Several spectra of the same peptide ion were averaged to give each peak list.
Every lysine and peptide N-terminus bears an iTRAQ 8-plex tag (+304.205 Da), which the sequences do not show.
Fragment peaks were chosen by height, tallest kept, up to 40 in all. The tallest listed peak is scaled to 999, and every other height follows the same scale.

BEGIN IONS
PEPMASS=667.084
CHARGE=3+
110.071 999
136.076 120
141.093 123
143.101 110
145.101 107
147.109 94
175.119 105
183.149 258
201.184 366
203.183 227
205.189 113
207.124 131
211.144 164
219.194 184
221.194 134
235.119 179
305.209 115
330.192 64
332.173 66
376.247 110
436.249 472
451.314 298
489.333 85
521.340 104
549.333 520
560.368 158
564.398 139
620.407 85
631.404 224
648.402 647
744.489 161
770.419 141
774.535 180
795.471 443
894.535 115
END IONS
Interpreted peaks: y1 +K 451.314, y2 +I 564.398, y4 +PL 774.535, b1 +M 436.249, b2 +L 549.333, b3 +V 648.402, b4 +F 795.471, b5 +V 894.535, a2 521.340, a3 620.407, internal-PL-CO 183.149, internal-PH-CO 207.124, internal-PL 211.144, internal-PH 235.119, internal-PPH 332.173, imm(H) 110.071, tag ion 305.209
Proposed sequence: MLVFVPPHPLIK
How sure: almost certain
Calculated mass: 1998.2314 Da
Explained intensity: 65%
Bond coverage: 8 of 11
Residues the ladder does not order: P6-H8, P9-L10

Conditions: Organism: Arabidopsis thaliana. Fragmented by HCD.